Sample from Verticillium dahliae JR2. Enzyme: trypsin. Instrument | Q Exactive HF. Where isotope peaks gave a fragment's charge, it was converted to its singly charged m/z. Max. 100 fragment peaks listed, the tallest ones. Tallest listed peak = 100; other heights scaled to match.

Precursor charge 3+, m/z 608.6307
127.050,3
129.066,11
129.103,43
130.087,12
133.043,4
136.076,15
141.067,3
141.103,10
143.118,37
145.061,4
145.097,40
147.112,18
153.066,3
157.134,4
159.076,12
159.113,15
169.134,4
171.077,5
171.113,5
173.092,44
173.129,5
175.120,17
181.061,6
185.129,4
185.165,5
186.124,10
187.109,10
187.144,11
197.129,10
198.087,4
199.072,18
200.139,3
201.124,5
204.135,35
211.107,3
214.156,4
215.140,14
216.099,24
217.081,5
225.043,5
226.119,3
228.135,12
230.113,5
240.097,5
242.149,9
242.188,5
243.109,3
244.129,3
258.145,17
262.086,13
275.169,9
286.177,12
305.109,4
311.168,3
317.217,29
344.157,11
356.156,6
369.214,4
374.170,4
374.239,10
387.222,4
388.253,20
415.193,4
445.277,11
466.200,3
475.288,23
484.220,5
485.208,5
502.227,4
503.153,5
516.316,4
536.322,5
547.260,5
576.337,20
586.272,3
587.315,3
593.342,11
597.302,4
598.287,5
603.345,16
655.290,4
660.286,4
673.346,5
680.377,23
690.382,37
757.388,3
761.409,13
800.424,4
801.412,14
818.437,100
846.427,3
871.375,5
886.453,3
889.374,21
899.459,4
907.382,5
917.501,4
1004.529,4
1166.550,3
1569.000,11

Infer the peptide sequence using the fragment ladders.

Precursor m/z 608.6307 at 3+ works out to 1822.870 Da neutral mass.

Here is the y series, read from the C-terminus and starting from water plus a proton (19.018):
y1 147.112: +128.094 = K
y2 204.135: +57.023 = G
y3 317.217: +113.082 = L/I
y4 388.253: +71.036 = A
y5 475.288: +87.035 = S
y6 576.337: +101.049 = T
y7 690.382: +114.045 = N
y8 761.409: +71.027 = A
y9 818.437: +57.028 = G
y10 917.501: +99.064 = V
y11 1004.529: +87.028 = S
End of the y ladder to MH+: 819.35 = an open gap

Starting from a proton (1.007), the b series reads from the N-terminus:
b2 173.092: +172.085 = tentatively A + T, order unknown
b3 286.177: +113.085 = L/I
b4 387.222: +101.045 = T
b5 547.260: +160.038 = C(+57.02)
b? 907.382: +360.122 = an open gap

Between the cleavages of b 547.260 and y 1004.529, by the precursor mass: 273.10 = tentatively C(+57.02) + L/I, or S + W, order unknown

What the steps support is [172.085]LTC(cam)[273.10]SVGANTSALGK; they leave the rest open. Any L could be I.

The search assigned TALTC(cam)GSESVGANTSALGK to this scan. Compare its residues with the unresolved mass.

- TA: calculated 172.085, observed 172.085
- GSE: calculated 273.096, observed 273.10
Total: 1822.873 Da calculated, 1822.870 Da from the precursor.

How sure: firm
Fragment ions:
ion	m/z
internal GS-H2O	127.050
internal GA	129.066
y1-H2O	129.103
y1-NH3	130.087
Imm-C(cam)	133.043
internal SA-H2O	141.067
internal LG-CO	143.118
internal GS	145.061
a2	145.097
y1	147.112
internal AL-CO	157.134
internal SA	159.076
y3++	159.113
internal LG	171.113
b2	173.092
internal AL	185.129
y2-H2O	186.124
y2-NH3	187.109
internal LT-CO	187.144
internal LT-H2O	197.129
internal NT-H2O	198.087
internal SE-H2O	199.072
y2	204.135
internal LT	215.140
internal NT	216.099
internal SE	217.081
internal SVG-H2O	226.119
internal VGA	228.135
internal ALG	242.149
internal GAN	243.109
internal SVG	244.129
internal TC(cam)	262.086
b3	286.177
y3	317.217
internal GANT	344.157
b4-H2O	369.214
internal ANTS	374.170
b4	387.222
y4	388.253
y5	475.288
b5	547.260
y6	576.337
b6-H2O	586.272
y7-NH3	673.346
y7	690.382
y8	761.409
y9-H2O	800.424
y9-NH3	801.412
y9	818.437
b9-H2O	889.374
b9	907.382
y10	917.501
y11	1004.529